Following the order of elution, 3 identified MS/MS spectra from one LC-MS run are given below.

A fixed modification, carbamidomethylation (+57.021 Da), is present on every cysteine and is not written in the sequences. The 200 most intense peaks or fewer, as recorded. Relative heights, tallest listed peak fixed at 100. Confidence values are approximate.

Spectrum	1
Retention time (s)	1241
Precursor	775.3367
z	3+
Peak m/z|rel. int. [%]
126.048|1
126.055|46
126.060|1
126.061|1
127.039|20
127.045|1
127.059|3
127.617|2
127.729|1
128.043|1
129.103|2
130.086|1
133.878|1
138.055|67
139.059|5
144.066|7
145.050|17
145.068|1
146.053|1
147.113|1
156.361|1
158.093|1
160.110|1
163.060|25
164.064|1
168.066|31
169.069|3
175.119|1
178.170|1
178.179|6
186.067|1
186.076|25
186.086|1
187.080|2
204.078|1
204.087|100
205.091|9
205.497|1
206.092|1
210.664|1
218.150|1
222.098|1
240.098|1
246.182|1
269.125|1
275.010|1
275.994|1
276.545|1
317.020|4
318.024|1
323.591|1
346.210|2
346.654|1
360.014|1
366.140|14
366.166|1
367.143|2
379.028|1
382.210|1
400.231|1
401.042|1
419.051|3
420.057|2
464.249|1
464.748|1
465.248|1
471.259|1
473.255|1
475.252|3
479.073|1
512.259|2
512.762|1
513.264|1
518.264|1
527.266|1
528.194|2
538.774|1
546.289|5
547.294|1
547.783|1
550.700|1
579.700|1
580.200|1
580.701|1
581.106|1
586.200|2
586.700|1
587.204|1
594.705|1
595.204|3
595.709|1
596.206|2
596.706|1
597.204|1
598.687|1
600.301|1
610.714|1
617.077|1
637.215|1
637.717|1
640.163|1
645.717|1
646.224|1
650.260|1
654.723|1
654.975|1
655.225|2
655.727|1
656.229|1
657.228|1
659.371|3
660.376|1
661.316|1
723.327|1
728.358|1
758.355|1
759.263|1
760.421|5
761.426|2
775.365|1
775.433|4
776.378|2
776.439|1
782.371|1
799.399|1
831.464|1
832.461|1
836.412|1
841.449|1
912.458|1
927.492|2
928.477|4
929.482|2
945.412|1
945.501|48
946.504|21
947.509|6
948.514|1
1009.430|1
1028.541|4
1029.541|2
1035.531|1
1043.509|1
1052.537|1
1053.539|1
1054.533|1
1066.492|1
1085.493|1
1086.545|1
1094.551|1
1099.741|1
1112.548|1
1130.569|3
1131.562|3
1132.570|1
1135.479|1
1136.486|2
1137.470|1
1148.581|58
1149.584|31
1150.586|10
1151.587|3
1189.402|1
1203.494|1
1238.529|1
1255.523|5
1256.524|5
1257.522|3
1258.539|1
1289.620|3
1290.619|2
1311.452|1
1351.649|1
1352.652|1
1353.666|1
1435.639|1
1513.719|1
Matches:
  NATLAEQAK with an N-glycan of about 1378 Da, composition not settled: highly likely
Fragment matches: {"346.210": "y_3", "475.252": "y_4", "546.289": "y_5", "659.371": "y_6", "760.421": "y_7", "831.464": "y_8", "186.086": "b_2", "728.358": "b_7", "129.103": "y_1-18", "138.055": "HexNAc fragment oxonium", "144.066": "HexNAc fragment oxonium", "168.066": "HexNAc-2H2O oxonium", "186.076": "HexNAc-H2O oxonium", "204.087": "HexNAc oxonium", "366.140": "HexHexNAc oxonium", "528.194": "Hex2HexNAc oxonium", "945.501": "Y0", "1148.581": "Y1", "1513.719": "Y3", "139.059": "HexNAc fragment oxonium iso1", "145.068": "HexNAc fragment oxonium iso1", "169.069": "HexNAc-2H2O oxonium iso1", "187.080": "HexNAc-H2O oxonium iso1", "205.091": "HexNAc oxonium iso1", "206.092": "HexNAc oxonium iso2", "367.143": "HexHexNAc oxonium iso1", "547.294": "y_5 iso1", "660.376": "y_6 iso1", "761.426": "y_7 iso1", "832.461": "y_8 iso1", "946.504": "Y0 iso1", "947.509": "Y0 iso2", "948.514": "Y0 iso3", "1149.584": "Y1 iso1", "1150.586": "Y1 iso2", "1151.587": "Y1 iso3"}

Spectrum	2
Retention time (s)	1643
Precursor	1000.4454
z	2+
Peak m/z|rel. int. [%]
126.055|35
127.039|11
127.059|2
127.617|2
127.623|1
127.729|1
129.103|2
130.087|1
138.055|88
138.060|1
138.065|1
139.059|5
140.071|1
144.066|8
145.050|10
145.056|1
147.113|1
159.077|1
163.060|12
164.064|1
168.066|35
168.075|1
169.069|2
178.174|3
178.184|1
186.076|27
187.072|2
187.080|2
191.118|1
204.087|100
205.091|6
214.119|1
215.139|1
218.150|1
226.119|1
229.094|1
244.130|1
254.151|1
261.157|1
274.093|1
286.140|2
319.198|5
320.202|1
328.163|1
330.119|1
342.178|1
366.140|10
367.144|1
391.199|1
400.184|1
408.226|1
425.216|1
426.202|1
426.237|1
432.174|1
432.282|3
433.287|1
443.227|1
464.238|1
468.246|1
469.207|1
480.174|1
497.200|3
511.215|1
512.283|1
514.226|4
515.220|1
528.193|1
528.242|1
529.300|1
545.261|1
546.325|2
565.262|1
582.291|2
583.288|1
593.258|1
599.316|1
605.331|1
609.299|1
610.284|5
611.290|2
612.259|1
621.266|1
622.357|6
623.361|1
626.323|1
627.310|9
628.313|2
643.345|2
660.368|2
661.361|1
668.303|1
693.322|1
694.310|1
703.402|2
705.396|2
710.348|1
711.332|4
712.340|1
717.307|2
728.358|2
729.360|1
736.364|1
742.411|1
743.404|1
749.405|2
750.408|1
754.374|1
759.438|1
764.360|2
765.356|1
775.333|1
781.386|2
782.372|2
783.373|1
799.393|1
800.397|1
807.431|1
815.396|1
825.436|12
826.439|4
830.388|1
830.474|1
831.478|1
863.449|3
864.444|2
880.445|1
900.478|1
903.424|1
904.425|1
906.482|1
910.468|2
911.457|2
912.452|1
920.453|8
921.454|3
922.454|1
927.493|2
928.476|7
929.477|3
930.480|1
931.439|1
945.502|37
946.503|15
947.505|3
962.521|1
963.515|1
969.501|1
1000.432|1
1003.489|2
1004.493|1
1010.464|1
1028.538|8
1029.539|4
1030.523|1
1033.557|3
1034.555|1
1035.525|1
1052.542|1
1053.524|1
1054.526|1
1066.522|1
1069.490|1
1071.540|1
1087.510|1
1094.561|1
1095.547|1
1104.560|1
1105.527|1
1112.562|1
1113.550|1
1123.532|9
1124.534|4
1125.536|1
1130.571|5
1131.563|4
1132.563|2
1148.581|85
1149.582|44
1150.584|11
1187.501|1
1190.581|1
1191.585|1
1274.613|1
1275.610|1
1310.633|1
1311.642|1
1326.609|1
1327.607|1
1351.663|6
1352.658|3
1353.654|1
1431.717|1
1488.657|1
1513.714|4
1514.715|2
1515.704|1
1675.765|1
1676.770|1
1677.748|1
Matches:
  DAVNN(HexNAc2Hex4)ITAK: highly likely
Fragment matches: {"147.113": "y_1", "218.150": "y_2", "319.198": "y_3", "432.282": "y_4", "546.325": "y_5", "660.368": "y_6", "830.474": "y_8", "187.072": "b_2", "286.140": "b_3", "400.184": "b_4", "514.226": "b_5", "627.310": "b_6", "728.358": "b_7", "799.393": "b_8", "129.103": "y_1-18", "529.300": "y_5-17", "643.345": "y_6-17", "497.200": "b_5-17", "610.284": "b_6-17", "710.348": "b_7-18", "711.332": "b_7-17", "781.386": "b_8-18", "782.372": "b_8-17", "599.316": "a_6", "138.055": "HexNAc fragment oxonium", "144.066": "HexNAc fragment oxonium", "168.066": "HexNAc-2H2O oxonium", "186.076": "HexNAc-H2O oxonium", "204.087": "HexNAc oxonium", "366.140": "HexHexNAc oxonium", "945.502": "Y0", "1148.581": "Y1", "1351.663": "Y2", "1513.714": "Y3", "214.119": "int. VN", "215.139": "int. IT", "229.094": "int. NN", "328.163": "int. VNN", "342.178": "int. NNI", "443.227": "int. NNIT", "139.059": "HexNAc fragment oxonium iso1", "169.069": "HexNAc-2H2O oxonium iso1", "187.080": "HexNAc-H2O oxonium iso1", "205.091": "HexNAc oxonium iso1", "320.202": "y_3 iso1", "367.144": "HexHexNAc oxonium iso1", "433.287": "y_4 iso1", "611.290": "b_6-17 iso1", "628.313": "b_6 iso1", "712.340": "b_7-17 iso1", "729.360": "b_7 iso1", "783.373": "b_8-17 iso1", "800.397": "b_8 iso1", "831.478": "y_8 iso1", "946.503": "Y0 iso1", "947.505": "Y0 iso2", "1149.582": "Y1 iso1", "1150.584": "Y1 iso2", "1352.658": "Y2 iso1", "1353.654": "Y2 iso2", "1514.715": "Y3 iso1"}

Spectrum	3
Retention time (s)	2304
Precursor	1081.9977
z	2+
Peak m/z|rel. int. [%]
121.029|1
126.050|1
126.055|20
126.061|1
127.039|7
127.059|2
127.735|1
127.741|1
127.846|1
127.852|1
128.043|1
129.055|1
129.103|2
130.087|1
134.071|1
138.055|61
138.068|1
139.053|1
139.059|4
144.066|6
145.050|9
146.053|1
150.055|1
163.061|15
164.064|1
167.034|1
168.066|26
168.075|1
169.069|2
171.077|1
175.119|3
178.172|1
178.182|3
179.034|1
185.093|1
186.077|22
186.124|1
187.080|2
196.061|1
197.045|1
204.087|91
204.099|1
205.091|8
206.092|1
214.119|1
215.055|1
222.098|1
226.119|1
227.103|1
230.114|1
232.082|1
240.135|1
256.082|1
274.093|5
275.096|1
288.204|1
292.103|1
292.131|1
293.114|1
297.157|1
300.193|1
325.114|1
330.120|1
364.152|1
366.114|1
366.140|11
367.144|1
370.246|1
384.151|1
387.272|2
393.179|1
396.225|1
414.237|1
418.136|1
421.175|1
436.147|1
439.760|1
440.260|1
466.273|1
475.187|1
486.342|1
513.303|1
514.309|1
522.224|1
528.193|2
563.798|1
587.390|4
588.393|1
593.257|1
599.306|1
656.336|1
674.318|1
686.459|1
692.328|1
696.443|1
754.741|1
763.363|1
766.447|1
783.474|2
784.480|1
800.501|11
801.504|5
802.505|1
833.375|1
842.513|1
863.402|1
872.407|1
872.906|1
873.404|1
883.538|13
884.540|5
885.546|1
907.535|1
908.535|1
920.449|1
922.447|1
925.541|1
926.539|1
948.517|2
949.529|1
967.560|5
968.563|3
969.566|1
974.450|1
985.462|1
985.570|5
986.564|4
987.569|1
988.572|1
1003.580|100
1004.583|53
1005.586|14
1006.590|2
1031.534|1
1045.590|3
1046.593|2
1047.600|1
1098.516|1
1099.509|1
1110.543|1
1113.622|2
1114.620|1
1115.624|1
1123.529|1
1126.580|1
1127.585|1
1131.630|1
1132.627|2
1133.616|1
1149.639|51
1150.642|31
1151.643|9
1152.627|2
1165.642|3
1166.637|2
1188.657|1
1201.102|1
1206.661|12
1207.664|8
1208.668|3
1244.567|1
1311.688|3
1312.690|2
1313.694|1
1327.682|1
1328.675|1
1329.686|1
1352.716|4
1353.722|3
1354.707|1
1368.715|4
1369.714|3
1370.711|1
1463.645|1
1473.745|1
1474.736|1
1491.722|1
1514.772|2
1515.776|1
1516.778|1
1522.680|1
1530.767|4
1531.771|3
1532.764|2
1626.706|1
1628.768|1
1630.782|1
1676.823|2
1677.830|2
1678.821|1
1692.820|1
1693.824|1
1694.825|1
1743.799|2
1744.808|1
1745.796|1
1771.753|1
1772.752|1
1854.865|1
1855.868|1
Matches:
  NVTVVLR, glycosylated (about 1362 Da of glycan, composition uncertain): highly likely
Fragment matches: {"175.119": "y_1", "387.272": "y_3", "486.342": "y_4", "587.390": "y_5", "138.055": "HexNAc fragment oxonium", "144.066": "HexNAc fragment oxonium", "168.066": "HexNAc-2H2O oxonium", "186.077": "HexNAc-H2O oxonium", "204.087": "HexNAc oxonium", "366.140": "HexHexNAc oxonium", "528.193": "Hex2HexNAc oxonium", "800.501": "Y0", "1003.580": "Y1", "1149.639": "Y1+Fuc", "1206.661": "Y2", "1352.716": "Y2+Fuc", "1368.715": "Y3", "1530.767": "Y4", "1692.820": "Y5", "300.193": "int. VTV", "139.059": "HexNAc fragment oxonium iso1", "169.069": "HexNAc-2H2O oxonium iso1", "187.080": "HexNAc-H2O oxonium iso1", "205.091": "HexNAc oxonium iso1", "206.092": "HexNAc oxonium iso2", "367.144": "HexHexNAc oxonium iso1", "588.393": "y_5 iso1", "801.504": "Y0 iso1", "802.505": "Y0 iso2", "1004.583": "Y1 iso1", "1005.586": "Y1 iso2", "1006.590": "Y1 iso3", "1150.642": "Y1+Fuc iso1", "1151.643": "Y1+Fuc iso2", "1207.664": "Y2 iso1", "1208.668": "Y2 iso2", "1353.722": "Y2+Fuc iso1", "1369.714": "Y3 iso1", "1370.711": "Y3 iso2", "1531.771": "Y4 iso1", "1532.764": "Y4 iso2", "1693.824": "Y5 iso1", "1694.825": "Y5 iso2"}

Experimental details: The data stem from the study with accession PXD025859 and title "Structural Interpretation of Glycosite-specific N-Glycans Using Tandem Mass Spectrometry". The sample: organism: Mus musculus; material: brain; treatment: untreated; extract: MAX glycopeptide enrichment. The proteins were cleaved with trypsin. The mass spectrometer used was Orbitrap Fusion Lumos, with HCD as the fragmentation method.